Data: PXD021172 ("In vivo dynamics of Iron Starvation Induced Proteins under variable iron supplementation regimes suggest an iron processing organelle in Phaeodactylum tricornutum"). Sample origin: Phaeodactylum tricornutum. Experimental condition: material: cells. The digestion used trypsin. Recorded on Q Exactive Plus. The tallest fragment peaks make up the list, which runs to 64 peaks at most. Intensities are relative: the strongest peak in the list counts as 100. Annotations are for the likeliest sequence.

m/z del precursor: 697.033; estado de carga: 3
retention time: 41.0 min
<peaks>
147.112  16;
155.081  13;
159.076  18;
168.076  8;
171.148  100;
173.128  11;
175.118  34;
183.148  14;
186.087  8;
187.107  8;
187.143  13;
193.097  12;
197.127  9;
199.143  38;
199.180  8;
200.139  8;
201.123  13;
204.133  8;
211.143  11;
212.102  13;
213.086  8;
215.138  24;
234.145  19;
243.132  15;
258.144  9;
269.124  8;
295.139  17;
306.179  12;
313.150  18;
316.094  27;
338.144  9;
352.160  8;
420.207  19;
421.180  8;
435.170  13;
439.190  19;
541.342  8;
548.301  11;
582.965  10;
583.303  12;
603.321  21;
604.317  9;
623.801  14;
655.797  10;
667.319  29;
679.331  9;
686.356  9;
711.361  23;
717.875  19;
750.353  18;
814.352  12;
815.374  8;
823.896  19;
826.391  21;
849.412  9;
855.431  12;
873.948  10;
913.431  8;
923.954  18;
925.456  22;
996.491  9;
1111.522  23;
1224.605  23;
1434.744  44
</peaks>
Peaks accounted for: 171.15 a2, 1434.74 y12, 199.14 b2, 1224.61 y10, 1111.52 y9, 711.36 y6, 925.46 y8, 826.39 y7, 717.88 y12 2+, 420.21 y4, 234.15 y2, 313.15 int PGGT, 147.11 y1, 212.10 int GPG, 855.43 b17-NH3 2+, 548.30 y5, 873.95 y16 2+, 269.12 int GPGG
Call: VVSGPGGTPIIE(+57.02)VDYKGESK (90%)
Formula: C92H149N23O32 | Monoisotopic mass: 2088.0739 Da | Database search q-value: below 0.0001 | Protein: Protein heat shock protein Hsp70 (HSP70A, B7FQ84) | Location: 95-114 | Organism: Phaeodactylum tricornutum | Residues whose order the peaks leave open: S3-G4, P5-T8, P9-I10, G17-E18